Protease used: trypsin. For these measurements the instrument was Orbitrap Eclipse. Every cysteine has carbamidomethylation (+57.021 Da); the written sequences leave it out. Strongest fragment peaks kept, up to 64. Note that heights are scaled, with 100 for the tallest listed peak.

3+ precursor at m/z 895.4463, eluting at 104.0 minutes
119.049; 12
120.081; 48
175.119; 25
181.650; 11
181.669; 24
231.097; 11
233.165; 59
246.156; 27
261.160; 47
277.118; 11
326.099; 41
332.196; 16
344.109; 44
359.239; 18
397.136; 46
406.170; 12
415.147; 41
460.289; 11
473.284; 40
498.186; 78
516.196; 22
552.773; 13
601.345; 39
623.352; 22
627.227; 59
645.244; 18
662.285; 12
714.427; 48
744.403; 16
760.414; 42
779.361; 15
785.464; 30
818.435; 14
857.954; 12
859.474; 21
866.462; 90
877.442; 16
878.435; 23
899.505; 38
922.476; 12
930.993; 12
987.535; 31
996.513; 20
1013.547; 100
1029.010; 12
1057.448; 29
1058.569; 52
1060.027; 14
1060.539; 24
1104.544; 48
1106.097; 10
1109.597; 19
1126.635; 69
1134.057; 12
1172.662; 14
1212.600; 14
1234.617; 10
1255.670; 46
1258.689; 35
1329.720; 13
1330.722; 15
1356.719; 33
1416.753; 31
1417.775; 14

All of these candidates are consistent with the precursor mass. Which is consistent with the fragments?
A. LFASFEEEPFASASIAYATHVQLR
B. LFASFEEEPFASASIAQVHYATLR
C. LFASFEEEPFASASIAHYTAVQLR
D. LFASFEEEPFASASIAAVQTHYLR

Candidate B: LFASFEEEPFASASIAQVHYATLR. Ion matches (b and y): 13 for A, 17 for B, 13 for C and 13 for D.

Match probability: 99%
Interpreted peaks: 120.081 immonium F | 175.119 y1 | 233.165 a2 | 261.160 b2 | 332.196 b3 | 460.289 y4 | 623.352 y5 | 744.403 y14++ | 760.414 y6 | 857.954 y16-NH3++ | 859.474 y7 | 866.462 y16++ | 922.476 y17-NH3++ | 930.993 y17++ | 987.535 y8 | 1058.569 y9 | 1060.027 y19++ | 1212.600 y22++ | 1258.689 y11 | 1329.720 y12 | 1330.722 y12 isotope | 1416.753 y13